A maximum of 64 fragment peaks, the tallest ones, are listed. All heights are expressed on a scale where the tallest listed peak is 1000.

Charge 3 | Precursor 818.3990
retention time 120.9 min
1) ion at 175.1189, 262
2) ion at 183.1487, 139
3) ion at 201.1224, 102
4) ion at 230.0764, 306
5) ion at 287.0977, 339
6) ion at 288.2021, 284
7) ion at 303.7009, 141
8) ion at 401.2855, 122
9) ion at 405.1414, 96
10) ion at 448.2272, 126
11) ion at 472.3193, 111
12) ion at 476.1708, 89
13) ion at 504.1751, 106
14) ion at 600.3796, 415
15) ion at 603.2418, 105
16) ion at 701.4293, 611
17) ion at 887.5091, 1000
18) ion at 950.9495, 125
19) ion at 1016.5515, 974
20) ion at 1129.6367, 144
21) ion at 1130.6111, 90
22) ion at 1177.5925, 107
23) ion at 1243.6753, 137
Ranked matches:
1) DNGYAVGGFNTNNLEWTQAILR (0.99)
Formula: C108H161N31O35; Monoisotopic mass: 2452.1771 Da; Mass error: -0.8 ppm; Explained intensity: 83%; Bond coverage: 12 of 21; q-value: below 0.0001; From protein: Fructose-bisphosphate aldolase (IGS65_008215, A0AAX1K1L9); Residues: 15-36; Observed mass: 2452.175 Da; Stretches of unproven order: D1-N2, Y4-N12
Labelled peaks:
1) ion at 175.1189, 262 [y1]
2) ion at 183.1487, 139 [n/a]
3) ion at 201.1224, 102 [n/a]
4) ion at 230.0764, 306 [b2]
5) ion at 287.0977, 339 [b3]
6) ion at 288.2021, 284 [y2]
7) ion at 303.7009, 141 [n/a]
8) ion at 401.2855, 122 [y3]
9) ion at 405.1414, 96 [n/a]
10) ion at 448.2272, 126 [n/a]
11) ion at 472.3193, 111 [y4]
12) ion at 476.1708, 89 [n/a]
13) ion at 504.1751, 106 [b5-NH3]
14) ion at 600.3796, 415 [y5]
15) ion at 603.2418, 105 [b6-NH3]
16) ion at 701.4293, 611 [y6]
17) ion at 887.5091, 1000 [y7]
18) ion at 950.9495, 125 [n/a]
19) ion at 1016.5515, 974 [y8]
20) ion at 1129.6367, 144 [y9]
21) ion at 1130.6111, 90 [n/a]
22) ion at 1177.5925, 107 [n/a]
23) ion at 1243.6753, 137 [y10]

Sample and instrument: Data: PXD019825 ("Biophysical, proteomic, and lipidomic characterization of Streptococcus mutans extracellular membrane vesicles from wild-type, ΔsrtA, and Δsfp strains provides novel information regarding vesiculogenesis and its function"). The sample was prepared from Streptococcus mutans serotype C. Sample conditions: material: cytoplasmic membrane; medium: Terleckyj defined medium; genotype: sfp deletion. Proteins were proteolysed with trypsin. Data were collected on Q Exactive HF.